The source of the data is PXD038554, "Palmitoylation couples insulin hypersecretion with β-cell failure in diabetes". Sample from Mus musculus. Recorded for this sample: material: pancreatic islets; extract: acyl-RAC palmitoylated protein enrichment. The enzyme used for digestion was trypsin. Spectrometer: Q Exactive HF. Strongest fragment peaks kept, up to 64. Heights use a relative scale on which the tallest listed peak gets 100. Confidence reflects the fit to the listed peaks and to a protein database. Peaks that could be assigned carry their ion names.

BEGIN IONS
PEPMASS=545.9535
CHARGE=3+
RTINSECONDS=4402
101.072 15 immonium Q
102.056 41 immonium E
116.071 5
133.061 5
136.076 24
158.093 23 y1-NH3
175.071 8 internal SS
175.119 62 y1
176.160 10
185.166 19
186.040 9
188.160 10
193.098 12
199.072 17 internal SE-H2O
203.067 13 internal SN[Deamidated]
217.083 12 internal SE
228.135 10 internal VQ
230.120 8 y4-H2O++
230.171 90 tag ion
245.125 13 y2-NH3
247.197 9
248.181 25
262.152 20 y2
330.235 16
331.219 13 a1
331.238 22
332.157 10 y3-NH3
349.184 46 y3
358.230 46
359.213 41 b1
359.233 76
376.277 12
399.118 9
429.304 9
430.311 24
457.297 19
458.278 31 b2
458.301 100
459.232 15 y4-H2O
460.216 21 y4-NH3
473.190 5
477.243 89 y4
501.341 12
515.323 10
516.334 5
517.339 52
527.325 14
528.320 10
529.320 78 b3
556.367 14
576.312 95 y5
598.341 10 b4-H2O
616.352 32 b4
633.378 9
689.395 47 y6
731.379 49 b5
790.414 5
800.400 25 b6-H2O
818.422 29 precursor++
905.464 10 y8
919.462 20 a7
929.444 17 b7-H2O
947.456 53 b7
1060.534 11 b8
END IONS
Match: [TMT6plex]-EVASN[Deamidated]SELVQSSR
ID confidence: very strong
Chemical formula: C64[13C]4H115N18[15N]O27; Error: +4.4 ppm; Explained intensity: 64%; Bond coverage: 11 of 12; Organism: Homo sapiens; Observed mass: 1634.839 Da